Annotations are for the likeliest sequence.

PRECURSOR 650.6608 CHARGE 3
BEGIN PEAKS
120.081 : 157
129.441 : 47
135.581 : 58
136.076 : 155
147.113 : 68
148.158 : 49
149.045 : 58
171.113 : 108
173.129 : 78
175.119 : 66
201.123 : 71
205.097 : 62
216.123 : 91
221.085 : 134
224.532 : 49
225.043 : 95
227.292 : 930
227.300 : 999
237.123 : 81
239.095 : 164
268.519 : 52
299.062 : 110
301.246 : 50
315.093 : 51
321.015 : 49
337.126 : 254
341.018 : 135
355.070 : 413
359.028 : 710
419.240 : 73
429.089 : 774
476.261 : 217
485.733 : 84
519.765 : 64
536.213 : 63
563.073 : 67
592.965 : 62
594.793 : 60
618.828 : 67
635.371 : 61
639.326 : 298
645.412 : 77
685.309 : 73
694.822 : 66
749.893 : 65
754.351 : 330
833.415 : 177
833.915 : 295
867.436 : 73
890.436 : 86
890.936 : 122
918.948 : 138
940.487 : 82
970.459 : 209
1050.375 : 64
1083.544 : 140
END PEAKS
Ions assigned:
- 120.081: immonium F
- 136.076: immonium Y
- 171.113: b2
- 175.119: y1
- 419.240: y3
- 476.261: y4
- 485.733: b9²⁺
- 639.326: y5
- 754.351: y6
- 833.415: y14²⁺
- 833.915: y14²⁺ iso1
- 867.436: y7
- 890.436: y15²⁺
- 890.936: y15²⁺ iso1
- 918.948: y16²⁺
- 970.459: b9
- 1083.544: b10
Proposed sequence: LGNPTRSEDLLDYGPFR, probability 99%
Chemical formula: C86H132N24O28 | Theoretical neutral mass: 1948.9643 Da | Backbone bonds with an ion: 10 of 16 | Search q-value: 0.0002 | Measured neutral mass: 1948.961 Da | Residues whose order the peaks leave open: P4-D9, P15-F16

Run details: Organism of origin: Homo sapiens. The proteins were cleaved with trypsin. Spectra were recorded on Orbitrap Exploris 480 using HCD fragmentation.